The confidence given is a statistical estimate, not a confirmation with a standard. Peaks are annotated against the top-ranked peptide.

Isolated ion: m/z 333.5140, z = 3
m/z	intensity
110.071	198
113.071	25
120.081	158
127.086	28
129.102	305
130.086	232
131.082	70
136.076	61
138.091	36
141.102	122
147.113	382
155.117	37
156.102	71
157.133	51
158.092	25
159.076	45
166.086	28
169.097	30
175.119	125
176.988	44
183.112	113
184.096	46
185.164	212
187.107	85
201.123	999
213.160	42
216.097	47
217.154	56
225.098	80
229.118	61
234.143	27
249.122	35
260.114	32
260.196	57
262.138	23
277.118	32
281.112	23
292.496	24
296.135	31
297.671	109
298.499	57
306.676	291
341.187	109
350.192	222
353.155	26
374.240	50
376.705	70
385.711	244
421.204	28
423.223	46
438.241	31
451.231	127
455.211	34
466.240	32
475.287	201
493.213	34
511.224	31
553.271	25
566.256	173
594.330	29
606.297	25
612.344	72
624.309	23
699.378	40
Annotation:
m/z 110.071: H immonium
m/z 129.102: y_1-H2O
m/z 130.086: y_1-NH3
m/z 131.082: int(AS-CO)
m/z 147.113: y_1
m/z 159.076: int(AS)
m/z 201.123: a_2
m/z 216.097: int(TN)
m/z 225.098: int(SH)
m/z 229.118: b_2
m/z 260.196: y_2
m/z 296.135: int(ASH)
m/z 297.671: y_5-H2O 2+
m/z 306.676: y_5 2+
m/z 341.187: y_6-H2O 2+
m/z 350.192: y_6 2+
m/z 353.155: int(HTN)
m/z 374.240: y_3
m/z 376.705: y_7-H2O 2+
m/z 385.711: y_7 2+
m/z 466.240: int(HTNL)
m/z 475.287: y_4
m/z 594.330: y_5-H2O
m/z 612.344: y_5
m/z 699.378: y_6
First choice: DLASHTNLK
Confidence: 99%
Modifications: none
Calculated monoisotopic mass: 997.5193 Da
Precursor error: +0.9 ppm
Bond coverage: 7 of 8
Neutral mass: 997.520 Da

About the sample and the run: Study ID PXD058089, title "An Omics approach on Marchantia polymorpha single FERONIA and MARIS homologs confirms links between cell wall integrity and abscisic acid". Organism: Marchantia polymorpha. Sample details: run type: fraction series; material: thallus with rhizoids; pooled conditions: Tak-1, Tak-2, Mpfer-1, Mpmri-1; extract: strong cation exchange fractionation; fraction: SCX fraction 7. The proteins had been digested by trypsin. The spectra come from Q Exactive Plus, and fragmentation was by HCD.